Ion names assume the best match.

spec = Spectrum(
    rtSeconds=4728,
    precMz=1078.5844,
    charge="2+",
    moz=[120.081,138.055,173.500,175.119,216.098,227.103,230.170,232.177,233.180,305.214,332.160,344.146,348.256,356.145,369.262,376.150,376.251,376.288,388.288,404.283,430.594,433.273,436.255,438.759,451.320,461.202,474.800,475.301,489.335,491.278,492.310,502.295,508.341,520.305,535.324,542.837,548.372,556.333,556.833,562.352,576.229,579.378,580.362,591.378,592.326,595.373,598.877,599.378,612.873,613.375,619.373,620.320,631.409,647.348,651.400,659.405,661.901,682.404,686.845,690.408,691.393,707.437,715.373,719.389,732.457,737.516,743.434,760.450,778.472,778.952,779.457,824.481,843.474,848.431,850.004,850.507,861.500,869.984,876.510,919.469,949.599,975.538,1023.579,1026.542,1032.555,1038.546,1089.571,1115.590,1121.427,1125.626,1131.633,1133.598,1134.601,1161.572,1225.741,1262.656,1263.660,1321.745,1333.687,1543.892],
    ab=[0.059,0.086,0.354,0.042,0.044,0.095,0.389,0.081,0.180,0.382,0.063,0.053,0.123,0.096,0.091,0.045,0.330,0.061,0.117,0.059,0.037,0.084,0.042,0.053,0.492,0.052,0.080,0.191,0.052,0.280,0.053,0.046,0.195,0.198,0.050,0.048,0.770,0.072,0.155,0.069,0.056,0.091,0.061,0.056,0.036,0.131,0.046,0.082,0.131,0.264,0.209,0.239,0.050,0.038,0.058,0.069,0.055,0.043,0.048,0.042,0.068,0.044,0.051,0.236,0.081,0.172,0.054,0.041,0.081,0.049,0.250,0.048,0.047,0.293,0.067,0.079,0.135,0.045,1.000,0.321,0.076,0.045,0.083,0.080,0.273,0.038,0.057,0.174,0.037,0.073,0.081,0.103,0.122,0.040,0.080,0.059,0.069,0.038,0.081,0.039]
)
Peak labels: 451.320 [y1] | 508.341 [y2] | 595.373 [y3] | 682.404 [y4] | 779.457 [y5] | 876.510 [y6] | 1023.579 [y7] | 376.251 [b1] | 491.278 [b2] | 620.320 [b3] | 719.389 [b4] | 848.431 [b5] | 919.469 [b6] | 1032.555 [b7] | 1133.598 [b8] | 1115.590 [b8-H2O] | 1262.656 [b9-H2O] | 348.256 [a1] | 592.326 [a3] | 691.393 [a4] | 344.146 [int(DEV)] | 120.081 [F immonium] | 305.214 [tag ion] | 1134.601 [b8 iso1] | 1263.660 [b9-H2O iso1]
ID: (tmtpro)-ADEVEALTFPPSSGK(tmtpro) (prob. 99%)
PTMs: a TMTpro tag on the N-terminus and a TMTpro tag on K15
Precursor mass error: -5.4 ppm
Intensity explained: 44%
Precursor neutral mass: 2155.154 Da
Further peaks fit a co-eluting peptide: (tmtpro)-AGSVLENGVSDFEPK(tmtpro) [z=2] - 433.273 [b2] | 520.305 [b3] | 548.372 [y2] | 619.373 [b4] | 732.457 [b5] | 824.481 [y4] | 861.500 [b6] | 975.538 [b7] | 1026.542 [y6] | 1131.633 [b9] | 1333.687 [b11]

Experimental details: Sample: Rattus norvegicus. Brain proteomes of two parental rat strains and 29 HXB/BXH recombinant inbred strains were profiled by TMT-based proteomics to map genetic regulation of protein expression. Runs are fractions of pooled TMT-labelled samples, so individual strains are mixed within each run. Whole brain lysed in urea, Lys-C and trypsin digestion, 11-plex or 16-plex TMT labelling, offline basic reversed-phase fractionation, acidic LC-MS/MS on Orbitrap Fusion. Recorded for this sample: material: whole brain. Digested with trypsin. The instrument was Orbitrap Fusion, and the fragmentation method was HCD.